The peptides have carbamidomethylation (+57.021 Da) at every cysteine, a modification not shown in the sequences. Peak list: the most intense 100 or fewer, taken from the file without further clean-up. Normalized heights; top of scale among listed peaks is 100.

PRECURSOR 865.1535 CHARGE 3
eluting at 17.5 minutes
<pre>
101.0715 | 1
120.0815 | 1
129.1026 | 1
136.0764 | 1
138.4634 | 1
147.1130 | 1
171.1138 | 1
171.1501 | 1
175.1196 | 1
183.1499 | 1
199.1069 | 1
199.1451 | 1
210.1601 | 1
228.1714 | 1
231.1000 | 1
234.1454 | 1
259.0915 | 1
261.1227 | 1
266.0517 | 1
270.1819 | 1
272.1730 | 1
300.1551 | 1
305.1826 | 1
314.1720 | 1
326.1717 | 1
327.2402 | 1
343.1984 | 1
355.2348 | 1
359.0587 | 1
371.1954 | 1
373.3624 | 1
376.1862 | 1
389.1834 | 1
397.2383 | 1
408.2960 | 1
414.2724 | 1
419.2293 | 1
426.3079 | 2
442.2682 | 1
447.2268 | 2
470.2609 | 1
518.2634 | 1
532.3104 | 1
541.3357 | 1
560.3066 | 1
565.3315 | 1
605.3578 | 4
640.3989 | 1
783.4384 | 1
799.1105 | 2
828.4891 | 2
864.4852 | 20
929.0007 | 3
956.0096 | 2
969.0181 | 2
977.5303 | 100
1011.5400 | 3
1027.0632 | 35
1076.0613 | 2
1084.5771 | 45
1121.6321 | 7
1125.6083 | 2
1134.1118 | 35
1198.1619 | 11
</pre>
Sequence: VVKVDVPYQVQEAPGRPTTLQLR [very likely]
Modified residues: none; Calculated mass: 2592.4388 Da; Precursor mass error: -0.0 ppm; Matched intensity: 86%; Bonds covered: 10 of 22; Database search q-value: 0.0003; Protein match: DnaK family protein (BN1205_070540, B9QLT2); Taxon: Toxoplasma gondii; Neutral mass: 2592.439 Da
Identified fragments: 175.12 y1, 828.49 y7, 605.36 y11++, 783.44 y14++, 929.00 y16++, 977.53 y17++, 1027.06 y18++, 1084.58 y19++, 1134.11 y20++, 1198.16 y21++, 799.11 y21+++, 199.15 b2, 327.24 b3, 426.31 b4, 541.34 b5, 640.40 b6, 969.02 y17-NH3++, 1076.06 y19-NH3++, 1125.61 y20-NH3++, 408.30 b4-H2O, 171.15 a2, 171.11 int PT-CO, 199.11 int PT, 228.17 int VK, 261.12 int PY, 300.16 int PTT, 314.17 int VDV, 343.20 int KVD, 355.23 int LQL, 389.18 int PYQ, 442.27 int VKVD, 101.07 Imm-Q, 136.08 Imm-Y

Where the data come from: The study covers Toxoplasma gondii RH and Toxoplasma gondii PRU. The study asks which proteins bind the Toxoplasma gondii MORC protein, a transcriptional repressor of sexual commitment. HA-Flag-tagged MORC was affinity purified from tachyzoites of two strains (RH and Pru, both lacking ku80), and the co-purified proteins were separated by gel and identified by tandem mass spectrometry. Sample conditions: genotype: HA-Flag-tagged MORC, ku80 knockout; material: parasite cell extract, affinity purified eluate gel band; treatment: anti-FLAG pull-down of MORC. The digest was prepared with trypsin.